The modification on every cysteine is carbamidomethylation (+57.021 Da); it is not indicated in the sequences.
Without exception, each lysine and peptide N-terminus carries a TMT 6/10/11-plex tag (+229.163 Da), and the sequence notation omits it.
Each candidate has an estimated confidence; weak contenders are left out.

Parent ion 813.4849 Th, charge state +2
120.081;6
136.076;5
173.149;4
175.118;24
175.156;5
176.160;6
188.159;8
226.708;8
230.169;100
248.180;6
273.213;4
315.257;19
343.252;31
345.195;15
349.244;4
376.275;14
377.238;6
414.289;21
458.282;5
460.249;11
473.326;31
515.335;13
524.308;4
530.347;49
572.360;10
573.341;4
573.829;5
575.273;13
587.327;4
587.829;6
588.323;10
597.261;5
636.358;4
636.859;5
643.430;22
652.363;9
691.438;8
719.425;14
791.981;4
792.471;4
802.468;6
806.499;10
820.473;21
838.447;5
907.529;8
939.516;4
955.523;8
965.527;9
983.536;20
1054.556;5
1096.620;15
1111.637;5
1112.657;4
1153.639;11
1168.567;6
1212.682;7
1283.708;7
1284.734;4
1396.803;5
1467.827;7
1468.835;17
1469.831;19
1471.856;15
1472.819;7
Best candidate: LATGFTYLGPK (prob. 99%)
Molecular formula: C72[13C]8H126N14[15N]2O19
Bonds covered: 10 of 10
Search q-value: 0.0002
Precursor neutral mass: 1624.955 Da
Stretches of unproven order: none
Peaks accounted for:
- imm(F), 120.08
- imm(Y), 136.08
- cleaved tag, 230.17
- a1, 315.26
- b1, 343.25
- y1, 376.28
- b2, 414.29
- y2, 473.33
- b3, 515.34
- y3, 530.35
- b4, 572.36
- y4, 643.43
- a5, 691.44
- b5, 719.43
- a6, 792.47
- b6-H2O, 802.47
- y5, 806.50
- b6, 820.47
- b7-H2O, 965.53
- b7, 983.54
- b8, 1096.62
- y8, 1111.64
- y8 13C, 1112.66
- b9, 1153.64
- y9, 1212.68
- y10, 1283.71

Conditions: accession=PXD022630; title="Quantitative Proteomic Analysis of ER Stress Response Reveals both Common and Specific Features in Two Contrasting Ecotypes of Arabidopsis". organism=Arabidopsis thaliana. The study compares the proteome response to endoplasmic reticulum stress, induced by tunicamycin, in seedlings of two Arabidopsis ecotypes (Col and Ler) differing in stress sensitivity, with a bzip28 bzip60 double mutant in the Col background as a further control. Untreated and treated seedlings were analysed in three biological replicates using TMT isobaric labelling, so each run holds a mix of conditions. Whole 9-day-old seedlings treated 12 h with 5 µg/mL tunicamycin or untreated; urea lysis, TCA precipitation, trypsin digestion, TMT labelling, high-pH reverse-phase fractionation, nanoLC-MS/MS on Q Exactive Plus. Conditions of this sample: material: whole seedlings. The proteins had been digested by trypsin. The spectra were recorded with HCD fragmentation.